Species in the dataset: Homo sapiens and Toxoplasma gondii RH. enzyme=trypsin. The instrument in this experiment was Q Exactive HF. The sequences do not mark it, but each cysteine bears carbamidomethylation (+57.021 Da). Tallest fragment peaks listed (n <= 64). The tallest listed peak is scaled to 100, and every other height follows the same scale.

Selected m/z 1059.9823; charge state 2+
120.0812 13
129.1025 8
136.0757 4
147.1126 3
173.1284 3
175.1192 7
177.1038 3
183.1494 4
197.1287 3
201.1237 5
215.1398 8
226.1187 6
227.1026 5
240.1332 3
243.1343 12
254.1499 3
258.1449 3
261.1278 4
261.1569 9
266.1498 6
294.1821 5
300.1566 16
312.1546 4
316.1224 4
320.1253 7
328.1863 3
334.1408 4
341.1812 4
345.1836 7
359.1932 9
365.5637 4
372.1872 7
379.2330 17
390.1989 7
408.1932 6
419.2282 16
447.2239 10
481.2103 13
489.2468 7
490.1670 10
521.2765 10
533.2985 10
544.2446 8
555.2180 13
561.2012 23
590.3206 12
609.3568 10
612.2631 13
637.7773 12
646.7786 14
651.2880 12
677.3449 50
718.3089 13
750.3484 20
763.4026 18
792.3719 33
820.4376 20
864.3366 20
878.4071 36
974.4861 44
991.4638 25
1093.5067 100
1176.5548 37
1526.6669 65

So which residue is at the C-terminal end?
Lysine, K.

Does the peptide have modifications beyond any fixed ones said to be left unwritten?
Yes, it has oxidation on M9.

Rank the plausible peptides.
LEGFFGDLM(+15.99)SDVDSSLENK
ID confidence: confident

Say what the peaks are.
147.1126 → y1 +K
261.1569 → y2 +N
390.1989 → y3 +E
590.3206 → y5 +SL
677.3449 → y6 +S
792.3719 → y7 +D
1093.5067 → y10 +SDV
243.1343 → b2 +LE
300.1566 → b3 +G
447.2239 → b4 +F
129.1025 → y1-18
372.1872 → y3-18
612.2631 → y11-17^2
215.1398 → a2
419.2282 → a4
320.1253 → internal FGD
334.1408 → internal EGF
481.2103 → internal EGFF
120.0812 → imm. F

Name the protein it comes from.
Exportin 7, putative (BN1205_053090, B9PYV2, Toxoplasma gondii), residues 1108 to 1126.

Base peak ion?
The peak at m/z 1093.5067 is assigned to y10, which represents the last 10 residues (SDVDSSLENK), charge 1+.

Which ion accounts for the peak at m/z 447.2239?
The ion observed at m/z 447.2239 is b4. It represents the first 4 residues (LEGF), charge 1+.